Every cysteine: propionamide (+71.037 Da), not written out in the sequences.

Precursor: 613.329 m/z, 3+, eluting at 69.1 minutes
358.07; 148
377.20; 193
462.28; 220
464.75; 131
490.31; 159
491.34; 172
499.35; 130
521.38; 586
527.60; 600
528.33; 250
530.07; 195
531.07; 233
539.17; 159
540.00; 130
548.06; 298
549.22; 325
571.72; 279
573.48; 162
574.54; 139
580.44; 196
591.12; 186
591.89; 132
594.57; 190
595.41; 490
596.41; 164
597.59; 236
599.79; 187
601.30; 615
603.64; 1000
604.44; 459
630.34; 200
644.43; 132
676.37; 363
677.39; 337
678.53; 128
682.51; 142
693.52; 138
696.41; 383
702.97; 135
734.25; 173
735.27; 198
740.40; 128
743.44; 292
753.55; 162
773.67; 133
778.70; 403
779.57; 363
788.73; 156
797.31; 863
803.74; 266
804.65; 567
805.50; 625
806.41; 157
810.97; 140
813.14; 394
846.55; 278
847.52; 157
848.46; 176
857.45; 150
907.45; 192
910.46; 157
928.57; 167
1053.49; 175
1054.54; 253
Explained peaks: 549.22 -> y5, 696.41 -> y6 +F, 797.31 -> y7 +T, 910.46 -> y8 +L, 462.28 -> b4, 630.34 -> b6 +PA, 743.44 -> b7 +I, 928.57 -> b9 +GQ, 464.75 -> b9++, 521.38 -> b10++ +L, 571.72 -> b11++ +T, 702.97 -> b13++ +FD, 846.55 -> b16++ or y16-H2O++
Likeliest peptide: KYVAPAIGQLTFDATDK
Confidence: confident, 99%
Also possible: n/a
Chemical formula: C84H132N20O26 | Calculated monoisotopic mass: 1836.9622 Da | Backbone bonds with an ion: 8 of 16 | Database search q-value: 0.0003 | Order taken from the database: K1-A4, P5-A6, G8-Q9, A14-K17

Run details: The sample comes from Clostridioides difficile 630. The sample: strain: 630Δerm; material: cells; extract: cytosolic protein fraction; medium: brain heart infusion (BHI) complex medium; time: late exponential phase; internal standard: 15N-labelled cells grown on 15N-CDCM. Protein digestion was performed with trypsin. Fragmentation was carried out by CID, with LTQ Orbitrap Velos as the instrument. Expect fragment mass errors of up to 0.5 m/z.